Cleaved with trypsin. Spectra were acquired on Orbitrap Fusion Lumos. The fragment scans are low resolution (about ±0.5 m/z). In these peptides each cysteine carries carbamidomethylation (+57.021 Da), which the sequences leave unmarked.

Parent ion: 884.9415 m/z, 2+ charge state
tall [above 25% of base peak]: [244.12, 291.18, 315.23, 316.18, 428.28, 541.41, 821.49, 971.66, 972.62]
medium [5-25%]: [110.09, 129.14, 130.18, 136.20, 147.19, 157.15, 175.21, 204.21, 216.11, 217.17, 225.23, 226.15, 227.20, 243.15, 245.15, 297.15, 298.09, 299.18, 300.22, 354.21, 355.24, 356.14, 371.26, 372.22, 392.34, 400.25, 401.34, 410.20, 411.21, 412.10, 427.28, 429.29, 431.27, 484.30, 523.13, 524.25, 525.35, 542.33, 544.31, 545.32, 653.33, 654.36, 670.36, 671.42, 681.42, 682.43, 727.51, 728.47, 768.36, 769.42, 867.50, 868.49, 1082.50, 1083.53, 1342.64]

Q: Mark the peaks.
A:
147.19 → y1 +K
204.21 → y2 +G
291.18 → y3 +S
541.41 → y5 +LH
727.51 → y6 +W
971.66 → y8 +PF
244.12 → b2 +NE
315.23 → b3 +A
542.33 → b5 +IN
670.36 → b6 +Q
129.14 → y1-H2O
226.15 → b2-H2O
297.15 → b3-H2O
298.09 → b3-NH3
653.33 → b6-NH3
216.11 → a2
400.25 → a4
867.50 → a8
410.20 → b4-H2O or y4-H2O
428.28 → y4 or b4
524.25 → b5-H2O or y5-NH3
110.09 → imm H

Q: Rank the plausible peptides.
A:
- NEAINQQPFWLHSGK	firm, 99%